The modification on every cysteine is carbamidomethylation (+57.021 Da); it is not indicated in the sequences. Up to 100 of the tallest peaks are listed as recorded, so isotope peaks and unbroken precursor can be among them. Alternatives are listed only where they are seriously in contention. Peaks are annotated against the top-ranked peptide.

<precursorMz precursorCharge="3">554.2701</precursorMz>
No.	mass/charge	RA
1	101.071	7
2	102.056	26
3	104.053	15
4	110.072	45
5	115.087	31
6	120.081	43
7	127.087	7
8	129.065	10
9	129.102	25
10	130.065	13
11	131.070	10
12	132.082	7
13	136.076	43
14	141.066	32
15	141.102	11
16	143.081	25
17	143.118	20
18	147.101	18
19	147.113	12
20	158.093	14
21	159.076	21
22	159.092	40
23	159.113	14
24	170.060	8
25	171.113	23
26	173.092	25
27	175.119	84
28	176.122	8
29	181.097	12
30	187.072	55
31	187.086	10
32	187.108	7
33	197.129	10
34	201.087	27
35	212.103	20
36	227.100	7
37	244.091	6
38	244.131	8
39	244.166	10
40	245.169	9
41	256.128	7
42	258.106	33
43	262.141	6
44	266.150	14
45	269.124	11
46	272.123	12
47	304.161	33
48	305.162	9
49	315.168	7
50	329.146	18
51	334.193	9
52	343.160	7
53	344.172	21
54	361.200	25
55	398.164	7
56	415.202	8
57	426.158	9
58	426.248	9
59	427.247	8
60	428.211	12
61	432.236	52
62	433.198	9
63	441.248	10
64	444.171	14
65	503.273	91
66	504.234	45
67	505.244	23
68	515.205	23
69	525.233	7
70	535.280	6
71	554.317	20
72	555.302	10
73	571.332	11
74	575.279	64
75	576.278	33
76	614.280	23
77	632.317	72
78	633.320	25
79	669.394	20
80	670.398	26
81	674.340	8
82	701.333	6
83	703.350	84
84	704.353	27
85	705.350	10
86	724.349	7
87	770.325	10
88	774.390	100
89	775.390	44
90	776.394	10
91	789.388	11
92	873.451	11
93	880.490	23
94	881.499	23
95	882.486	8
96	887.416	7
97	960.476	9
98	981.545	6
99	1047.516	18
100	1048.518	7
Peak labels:
ion	m/z
y1 +R	175.12
y2 +W	361.20
y3 +A	432.24
y4 +A	503.27
y5 +E	632.32
y6 +A	703.35
y7 +A	774.39
y8 +V	873.45
y9 +S	960.48
y10 +S	1047.52
b2 +AD	187.07
b3 +A	258.11
b5 +GE	444.17
b6 +A	515.21
b7 +V	614.28
b10 +SSV	887.42
y1-NH3	158.09
y2-NH3	344.17
y3-NH3	415.20
b5-H2O	426.16
b9-H2O	770.33
a2	159.08
AG-CO internal	101.07
AA-CO internal	115.09
AG internal	129.07
AA internal	143.08
AV-CO internal	143.12
VS-CO internal	159.11
AV internal	171.11
EA-CO internal	173.09
VS internal	187.11
EA internal	201.09
DAG internal	244.09
AAE internal	272.12
AGEA internal	329.15
AAEA internal	343.16
imm(E)	102.06
imm(W)	159.09
y1 13C	176.12
y5 13C	633.32
y6 13C	704.35
y6 13C2	705.35
y7 13C	775.39
y7 13C2	776.39
y10 13C	1048.52
Match: ADAGEAVSSVAAEAAWR
Match probability: 99%
Not ruled out: none
Modifications: none; Formula: C70H109N21O26; Precursor error: +1.9 ppm; Intensity explained: 58%; Bonds covered: 14 of 16; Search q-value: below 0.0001; Precursor neutral mass: 1659.788 Da; Order not shown by the fragments: A1-D2, G4-E5

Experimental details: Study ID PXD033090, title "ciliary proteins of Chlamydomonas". The biological source of the sample is Chlamydomonas reinhardtii. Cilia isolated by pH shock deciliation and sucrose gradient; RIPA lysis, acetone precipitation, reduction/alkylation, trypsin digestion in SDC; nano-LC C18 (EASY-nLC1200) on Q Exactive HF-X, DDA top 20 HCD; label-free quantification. Experimental condition: strain: 21gr (CC-1690, mt+); genotype: wild type; material: cilia. Proteolysis was carried out with trypsin. Fragmentation technique: HCD.